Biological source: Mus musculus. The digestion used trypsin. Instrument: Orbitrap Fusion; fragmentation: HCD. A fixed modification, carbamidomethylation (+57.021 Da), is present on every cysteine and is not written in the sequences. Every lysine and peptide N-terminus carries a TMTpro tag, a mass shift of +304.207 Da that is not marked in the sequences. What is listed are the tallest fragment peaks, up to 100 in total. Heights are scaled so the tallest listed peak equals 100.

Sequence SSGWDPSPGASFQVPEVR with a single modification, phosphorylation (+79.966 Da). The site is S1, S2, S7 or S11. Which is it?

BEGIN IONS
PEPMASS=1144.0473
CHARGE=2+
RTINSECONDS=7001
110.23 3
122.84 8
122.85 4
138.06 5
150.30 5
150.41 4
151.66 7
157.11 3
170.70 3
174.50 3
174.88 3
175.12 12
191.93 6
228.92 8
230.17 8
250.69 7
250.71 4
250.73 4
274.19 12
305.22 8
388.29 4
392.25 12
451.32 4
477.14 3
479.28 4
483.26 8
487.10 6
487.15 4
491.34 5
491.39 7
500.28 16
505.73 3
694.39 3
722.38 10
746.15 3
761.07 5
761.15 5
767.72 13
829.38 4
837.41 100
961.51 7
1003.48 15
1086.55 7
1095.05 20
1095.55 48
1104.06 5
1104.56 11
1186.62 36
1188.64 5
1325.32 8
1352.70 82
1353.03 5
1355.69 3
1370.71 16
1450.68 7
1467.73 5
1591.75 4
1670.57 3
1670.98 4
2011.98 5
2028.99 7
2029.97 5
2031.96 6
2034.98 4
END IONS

y8 at 961.51 and y11 at 1186.62 can be matched with the modification on S7, but not with it on S11. The ion evidence from b4 at 722.38, b5 at 837.41 and y13 at 1450.68 matches a modified S7 and not a modification on S2. S7, not S1, is consistent with b1 at 392.25, b4 at 722.38 and b5 at 837.41. Site: S7. Peptide: SSGWDPS[Phospho]PGASFQVPEVR.

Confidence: high
Interpreted peaks: 837.41 b5, 1352.70 y13-H3PO4, 1095.55 precursor-H3PO4 2+ isotope, 1186.62 y11, 1095.05 precursor-H3PO4 2+, 500.28 y4, 1003.48 b7-H3PO4, 175.12 y1, 392.25 b1, 274.19 y2, 722.38 b4, 305.22 cleaved tag, 483.26 y4-NH3, 1450.68 y13, 961.51 y8, 1467.73 y14-H3PO4, 479.28 b2, 157.11 y1-H2O, 477.14 int(DPS[Phospho]P)